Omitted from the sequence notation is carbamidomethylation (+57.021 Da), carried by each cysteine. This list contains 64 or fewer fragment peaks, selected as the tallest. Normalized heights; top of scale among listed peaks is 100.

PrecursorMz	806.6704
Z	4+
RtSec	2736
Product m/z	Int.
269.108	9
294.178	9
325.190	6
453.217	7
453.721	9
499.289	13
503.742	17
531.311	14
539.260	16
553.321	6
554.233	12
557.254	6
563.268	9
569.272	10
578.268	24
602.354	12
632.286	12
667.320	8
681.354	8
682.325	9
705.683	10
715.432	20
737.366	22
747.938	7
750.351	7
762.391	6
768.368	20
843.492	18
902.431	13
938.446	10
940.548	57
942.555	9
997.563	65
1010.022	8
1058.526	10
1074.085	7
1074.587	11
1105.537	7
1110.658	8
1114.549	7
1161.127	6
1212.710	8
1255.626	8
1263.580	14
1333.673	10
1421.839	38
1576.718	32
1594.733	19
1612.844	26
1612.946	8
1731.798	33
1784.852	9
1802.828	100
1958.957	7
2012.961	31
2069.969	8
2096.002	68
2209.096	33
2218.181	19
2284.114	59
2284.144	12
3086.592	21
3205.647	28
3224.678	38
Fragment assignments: 1802.828 -> b17; 2096.002 -> b20-H2O; 997.563 -> y11; 2284.114 -> b22; 940.548 -> y10; 1421.839 -> y15; 1731.798 -> b16; 2209.096 -> b21-H2O; 1576.718 -> b15-H2O; 2012.961 -> b19; 3086.592 -> y31; 715.432 -> y7; 768.368 -> b7; 2218.181 -> y23; 1594.733 -> b15; 843.492 -> y9; 503.742 -> b9^2; 539.260 -> b10^2; 531.311 -> y5; 1263.580 -> b12; 499.289 -> y11^2; 602.354 -> y6; 554.233 -> b5; 632.286 -> b12^2; 1074.587 -> y22^2 iso1; 269.108 -> b2; 667.320 -> b6; 1110.658 -> y12; 453.217 -> b8^2; 750.351 -> b7-H2O; 1074.085 -> y22^2
Putative peptide: HMDGLLTHTAGEVMTHAPLTIGPGALAAEALK
Estimated confidence: 0.99
Other possibilities: -
Formula: C141H231N39O43S2
Explained intensity: 68%
Organism: Caulobacter vibrioides
Measured neutral mass: 3222.652 Da

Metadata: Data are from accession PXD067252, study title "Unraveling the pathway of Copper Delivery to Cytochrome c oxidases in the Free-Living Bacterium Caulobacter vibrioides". The sample was obtained from Caulobacter vibrioides NA1000. The digesting enzyme was trypsin. The peptides were measured on timsTOF Pro.